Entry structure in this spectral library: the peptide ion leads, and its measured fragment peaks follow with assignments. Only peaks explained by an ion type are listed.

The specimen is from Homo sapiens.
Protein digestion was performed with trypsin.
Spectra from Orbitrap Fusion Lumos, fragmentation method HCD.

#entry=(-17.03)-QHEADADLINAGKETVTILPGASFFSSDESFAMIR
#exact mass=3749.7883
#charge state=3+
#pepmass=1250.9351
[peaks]
[175.119, 5.0][y1] [221.103, 3.6][a2]
[226.118, 6.1][int. PGA] [249.098, 13.1][b2]
[313.150, 4.4][int. PGAS] [378.140, 16.0][b3]
[419.243, 3.6][y3] [449.177, 12.0][b4]
[460.218, 3.5][int. PGASF] [490.280, 4.1][y4]
[564.204, 23.7][b5] [635.241, 14.5][b6]
[724.380, 6.8][y6] [738.340, 3.6][b14^2]
[750.268, 49.3][b7] [779.859, 6.3][b15-H2O^2]
[780.360, 6.9][b15-H2O^2+i] [788.864, 4.9][b15^2]
[829.393, 3.3][b16-H2O^2] [835.356, 7.3][a8]
[853.422, 14.6][y7] [863.351, 41.6][b8]
[874.900, 35.0][y16^2] [875.401, 41.9][y16^2+i]
[879.917, 18.5][b17-H2O^2] [888.922, 4.6][b17^2]
[889.423, 6.7][b17^2+i] [931.442, 7.0][y17^2]
[936.458, 8.8][b18-H2O^2] [936.960, 13.7][b18-H2O^2+i]
[948.440, 4.6][a9] [968.448, 5.2][y8]
[976.435, 30.5][b9] [1055.480, 11.0][y9]
[1090.478, 18.0][b10] [1142.512, 24.9][y10]
[1161.515, 20.6][b11] [1218.536, 7.1][b12]
[1289.580, 24.5][y11] [1436.648, 11.6][y12]
[1523.680, 17.4][y13] [1594.716, 4.0][y14]
[1595.719, 4.6][y14+i] [1651.737, 9.1][y15]
[1675.787, 3.2][b16] [1748.790, 83.6][y16]
[1749.793, 100.0][y16+i] [1861.874, 12.6][y17]
[1862.876, 15.8][y17+i] [1889.920, 3.2][b18]
Reliability: secure

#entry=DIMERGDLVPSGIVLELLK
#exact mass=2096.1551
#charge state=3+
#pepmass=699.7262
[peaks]
[157.097, 7.7][int. PS-CO] [185.092, 8.9][int. PS]
[187.144, 4.6][y3^2] [201.123, 14.0][a2]
[215.139, 4.8][int. LE-CO] [224.103, 3.9][int. PSG-H2O]
[229.118, 6.5][b2] [242.113, 6.6][int. PSG]
[243.134, 3.6][int. LE] [260.197, 4.9][y2]
[355.197, 10.1][int. PSGI] [373.281, 4.6][y3]
[454.266, 7.2][int. PSGIV] [502.323, 6.1][y4]
[534.836, 63.0][y10^2] [567.349, 3.7][int. PSGIVL]
[615.407, 12.4][y5] [702.323, 5.7][b6]
[714.475, 20.2][y6] [817.350, 45.7][b7]
[827.559, 5.3][y7] [884.580, 22.9][y8]
[930.434, 87.5][b8] [971.612, 33.9][y9]
[1001.507, 30.5][a9] [1029.502, 100.0][b9]
[1050.655, 6.5][y10-H2O] [1068.665, 73.7][y10]
[1270.605, 4.0][b12]
Reliability: secure